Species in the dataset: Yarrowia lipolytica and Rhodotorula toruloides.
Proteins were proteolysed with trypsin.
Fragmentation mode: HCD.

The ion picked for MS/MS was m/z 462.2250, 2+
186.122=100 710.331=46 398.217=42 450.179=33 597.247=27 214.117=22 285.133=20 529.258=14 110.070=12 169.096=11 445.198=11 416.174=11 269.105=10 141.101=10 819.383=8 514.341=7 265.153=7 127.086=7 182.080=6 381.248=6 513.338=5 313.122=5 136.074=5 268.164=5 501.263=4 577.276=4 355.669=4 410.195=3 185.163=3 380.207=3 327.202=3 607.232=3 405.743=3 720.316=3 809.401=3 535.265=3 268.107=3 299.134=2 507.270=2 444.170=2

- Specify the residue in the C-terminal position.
  Y, tyrosine.

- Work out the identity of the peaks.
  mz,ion
110.070,Imm-H
136.074,Imm-Y
182.080,y_1
186.122,a_2
214.117,b_2
269.105,HM internal
285.133,FH internal
313.122,y_2
327.202,b_3
355.669,y_5++
398.217,IFH internal
416.174,FHM internal
450.179,y_3
529.258,IFHM internal
597.247,y_4
710.331,y_5
809.401,y_6

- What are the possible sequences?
  NVIFHMY
How sure: 99%
Alternatives: -

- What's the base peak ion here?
  That's a_2 at m/z 186.122, in other words the first 2 residues (NV), charge 1+, minus CO.

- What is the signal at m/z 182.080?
  Assignment for m/z 182.080: y_1, i.e. the last residue (Y), charge 1+.

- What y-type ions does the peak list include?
  y1, y2, y3, y4, y5 and y6.